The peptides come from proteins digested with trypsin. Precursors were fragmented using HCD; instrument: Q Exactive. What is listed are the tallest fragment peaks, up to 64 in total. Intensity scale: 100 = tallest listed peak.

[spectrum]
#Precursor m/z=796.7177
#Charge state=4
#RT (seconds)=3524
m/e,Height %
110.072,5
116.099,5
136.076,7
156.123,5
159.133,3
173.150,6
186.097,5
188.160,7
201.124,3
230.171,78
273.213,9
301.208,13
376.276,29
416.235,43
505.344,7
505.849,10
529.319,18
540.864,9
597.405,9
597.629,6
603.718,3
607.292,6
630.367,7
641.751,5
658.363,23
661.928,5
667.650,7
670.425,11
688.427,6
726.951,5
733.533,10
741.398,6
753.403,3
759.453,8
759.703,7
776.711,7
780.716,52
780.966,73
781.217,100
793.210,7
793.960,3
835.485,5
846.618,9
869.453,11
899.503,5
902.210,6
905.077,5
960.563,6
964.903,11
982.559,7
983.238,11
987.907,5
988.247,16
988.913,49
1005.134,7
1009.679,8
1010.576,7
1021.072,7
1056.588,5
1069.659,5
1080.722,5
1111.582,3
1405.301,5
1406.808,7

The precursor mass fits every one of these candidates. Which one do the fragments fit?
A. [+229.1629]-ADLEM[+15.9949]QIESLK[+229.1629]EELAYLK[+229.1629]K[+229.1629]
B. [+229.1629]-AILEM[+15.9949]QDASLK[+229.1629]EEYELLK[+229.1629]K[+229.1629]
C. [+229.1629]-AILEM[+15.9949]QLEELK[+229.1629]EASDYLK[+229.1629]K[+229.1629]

Choice A ([+229.1629]-ADLEM[+15.9949]QIESLK[+229.1629]EELAYLK[+229.1629]K[+229.1629]). The b and y ion matches total 18 for A, 5 for B and 6 for C.

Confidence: near certain, 99%
Labelled peaks: 781.217 [precursor-CH4SO^4+2i], 230.171 [tag ion], 780.966 [precursor-CH4SO^4+i], 780.716 [precursor-CH4SO^4], 416.235 [b2], 376.276 [y1], 658.363 [b4], 529.319 [b3], 301.208 [b1], 670.425 [y11^3], 869.453 [b6-CH4SO], 733.533 [y2], 540.864 [y5^2], 597.405 [y6^2], 273.213 [a1], 846.618 [y3], 1009.679 [y4], 136.076 [immonium Y], 505.344 [y4^2], 1005.134 [y11^2], 630.367 [a4], 741.398 [b5-CH4SO], 1080.722 [y5], 1069.659 [y12^2], 905.077 [y9^2], 661.928 [y7^2], 1111.582 [b8-CH4SO], 603.718 [y9^3]